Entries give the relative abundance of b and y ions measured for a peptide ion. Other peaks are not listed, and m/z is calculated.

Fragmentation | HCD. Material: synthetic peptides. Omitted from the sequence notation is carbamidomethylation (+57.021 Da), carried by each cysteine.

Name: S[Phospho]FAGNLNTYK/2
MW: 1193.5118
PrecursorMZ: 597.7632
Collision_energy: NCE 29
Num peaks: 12
147.1128 8 y1
310.1761 7 y2
315.0740 9 b2
386.1112 8 b3
411.2238 7 y3
440.7298 3 y8++
525.2667 12 y4
638.3508 10 y5
752.3937 11 y6
809.4152 100 y7
880.4523 51 y8
1027.5208 6 y9

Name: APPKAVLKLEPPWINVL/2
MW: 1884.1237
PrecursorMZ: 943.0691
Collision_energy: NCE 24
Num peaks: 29
169.0972 10 b2
266.1499 2 b3
345.2133 2 y3
394.2449 4 b4
458.2973 2 y4
465.2820 5 b5
564.3504 8 b6
677.4344 10 b7
714.4241 12 b13++
741.4294 5 y6
770.9661 45 b14++
805.5294 5 b8
827.9876 49 b15++
838.4822 63 y7
859.0242 5 y15++
877.5218 100 b16++
907.5505 10 y16++
918.6135 9 b9
967.5247 3 y8
1047.6561 59 b10
1080.6088 2 y9
1144.7089 3 b11
1208.7037 5 y10
1321.7878 4 y11
1420.8562 3 y12
1427.8409 5 b13
1491.8933 5 y13
1540.9250 6 b14
1717.0411 5 y15

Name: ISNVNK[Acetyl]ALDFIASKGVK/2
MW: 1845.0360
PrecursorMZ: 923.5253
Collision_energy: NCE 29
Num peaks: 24
147.1128 16 y1
201.1234 4 b2
303.2027 47 y3
315.1663 61 b3
414.2347 24 b4
431.2976 14 y4
518.3297 26 y5
528.2776 20 b5
589.3668 46 y6
698.3832 27 b6
702.4509 17 y7
716.9116 19 y13++
766.4457 16 y14++
769.4203 22 b7
823.4672 21 y15++
849.5193 43 y8
866.9832 18 y16++
964.5462 46 y9
997.5313 6 b9
1077.6302 70 y10
1144.5997 6 b10
1148.6674 100 y11
1318.7729 29 y12
1432.8158 48 y13

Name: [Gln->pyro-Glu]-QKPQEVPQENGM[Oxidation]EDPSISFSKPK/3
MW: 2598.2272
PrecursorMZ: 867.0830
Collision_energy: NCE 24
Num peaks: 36
147.1128 1 y1
240.1343 11 b2
244.1656 17 y2
337.1870 1 b3
372.2605 3 y3
459.2926 6 y4
465.2456 3 b4
495.7846 67 y9++
524.2589 2 b9++
553.2980 6 y10++
594.2882 11 b5
606.3610 5 y5
609.7911 8 b11++
617.8193 3 y11++
691.3370 6 y12++
693.3566 100 b6
719.8478 7 y13++
776.8692 8 y14++
790.4094 2 b7
806.4771 6 y7
841.3905 5 y15++
893.5091 6 y8
905.4198 2 y16++
953.9280 84 b17++
990.5618 46 y9
1003.4804 10 y18++
1047.5105 6 b9
1068.0017 4 y19++
1105.5887 11 y10
1161.5535 7 b10
1180.5574 6 y21++
1218.5750 4 b11
1234.6313 8 y11
1438.6882 2 y13
1494.6530 2 b13
1609.6799 11 b14

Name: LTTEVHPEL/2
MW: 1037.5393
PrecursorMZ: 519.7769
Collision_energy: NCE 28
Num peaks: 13
132.1019 7 y1
215.1390 33 b2
358.1973 24 y3
412.7111 6 y7++
445.2293 30 b4
454.2296 3 b8++
495.2562 10 y4
594.3246 13 y5
681.3566 3 b6
723.3672 16 y6
824.4149 100 y7
907.4520 5 b8
925.4625 45 y8

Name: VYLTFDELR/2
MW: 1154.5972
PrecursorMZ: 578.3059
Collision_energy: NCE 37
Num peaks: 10
175.1190 34 y1
263.1390 60 b2
288.2030 20 y2
376.2231 3 b3
417.2456 43 y3
532.2725 22 y4
679.3409 45 y5
780.3887 95 y6
893.4727 100 y7
1056.5360 19 y8

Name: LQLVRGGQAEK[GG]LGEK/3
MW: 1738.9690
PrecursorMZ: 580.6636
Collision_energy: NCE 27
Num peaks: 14
147.1128 1 y1
242.1499 18 b2
333.1768 3 y3
355.2340 2 b3
446.2609 3 y4
643.8442 3 y11++
688.3988 3 y5
693.3784 17 y12++
749.9205 100 y13++
797.4390 1 b14++
813.9497 21 y14++
817.4414 2 y6
852.5050 1 b8
888.4785 2 y7

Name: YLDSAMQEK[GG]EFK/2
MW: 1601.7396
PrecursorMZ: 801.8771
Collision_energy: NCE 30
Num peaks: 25
147.1128 22 y1
277.1547 62 b2
294.1812 33 y2
392.1816 52 b3
423.2238 15 y3
479.2137 7 b4
527.2553 6 y7++
550.2507 11 b5
562.7739 8 y8++
606.2899 5 y9++
655.2901 5 b10++
663.8033 11 y10++
665.3617 47 y4
681.2913 5 b6
720.3454 10 y11++
794.4043 47 y5
922.4629 51 y6
938.3924 4 b8
1053.5033 96 y7
1124.5405 44 y8
1180.5303 5 b9
1211.5725 50 y9
1309.5729 15 b10
1326.5995 100 y10
1439.6835 7 y11

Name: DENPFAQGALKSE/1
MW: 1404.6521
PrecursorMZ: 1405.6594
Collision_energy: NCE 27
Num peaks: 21
245.0768 3 b2
359.1198 25 b3
363.1874 17 y3
456.1725 18 b4
476.2715 13 y4
547.3086 14 y5
603.2409 27 b5
604.3301 97 y6
674.2780 63 b6
732.3887 58 y7
802.3366 52 b7
803.4258 61 y8
859.3581 54 b8
930.3952 98 b9
950.4942 5 y9
1043.4792 64 b10
1047.5470 100 y10
1161.5898 41 y11
1171.5742 12 b11
1258.6062 67 b12
1290.6324 28 y12

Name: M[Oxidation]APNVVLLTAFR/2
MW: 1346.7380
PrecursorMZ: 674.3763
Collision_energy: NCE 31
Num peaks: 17
175.1190 8 y1
219.0798 35 b2
316.1326 3 b3
322.1874 3 y2
393.2245 9 y3
430.1755 3 b4
494.2722 25 y4
529.2439 10 b5
565.3400 47 y10++
607.3562 31 y5
628.3123 4 b6
720.4403 66 y6
819.5087 77 y7
918.5771 32 y8
1032.6200 22 y9
1129.6729 100 y10
1200.7100 5 y11

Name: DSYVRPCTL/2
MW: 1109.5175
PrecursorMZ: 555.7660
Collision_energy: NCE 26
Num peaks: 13
132.1019 20 y1
203.0663 23 b2
233.1496 22 y2
366.1296 20 b3
454.7366 15 y7++
465.1980 7 b4
490.2330 39 y4
621.2991 52 b5
646.3341 77 y5
745.4025 100 y6
878.3825 25 b7
908.4658 62 y7
979.4302 22 b8

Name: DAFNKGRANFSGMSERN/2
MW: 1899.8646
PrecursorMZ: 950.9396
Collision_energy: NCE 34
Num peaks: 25
133.0608 4 y1
187.0713 9 b2
289.1619 19 y2
334.1397 10 b3
418.2045 3 y3
448.1827 4 b4
505.2365 5 y4
633.3047 5 b12++
663.3044 7 y12++
693.2985 8 y6
727.3519 10 y13++
780.3305 9 y7
784.3734 2 y14++
789.4002 9 b7
806.8622 3 b15++
857.9075 3 y15++
860.4373 5 b8
884.9128 72 b16++
893.4261 100 y16++
927.3989 12 y8
974.4802 5 b9
1041.4418 7 y9
1112.4789 12 y10
1265.6022 4 b12
1396.6427 3 b13

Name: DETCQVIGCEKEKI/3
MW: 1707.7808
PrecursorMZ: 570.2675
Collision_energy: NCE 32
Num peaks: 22
132.1019 30 y1
245.0768 100 b2
260.1969 19 y2
346.1245 15 b3
389.2395 8 y3
403.7075 7 y6++
432.2182 41 y7++
488.7602 34 y8++
506.1552 2 b4
517.3344 10 y4
538.2944 22 y9++
602.3237 18 y10++
634.2137 5 b5
646.3770 7 y5
682.3391 30 y11++
732.8629 39 y12++
789.3503 3 b13++
806.4077 8 y6
863.4291 58 y7
976.5132 29 y8
1075.5817 11 y9
1203.6401 4 y10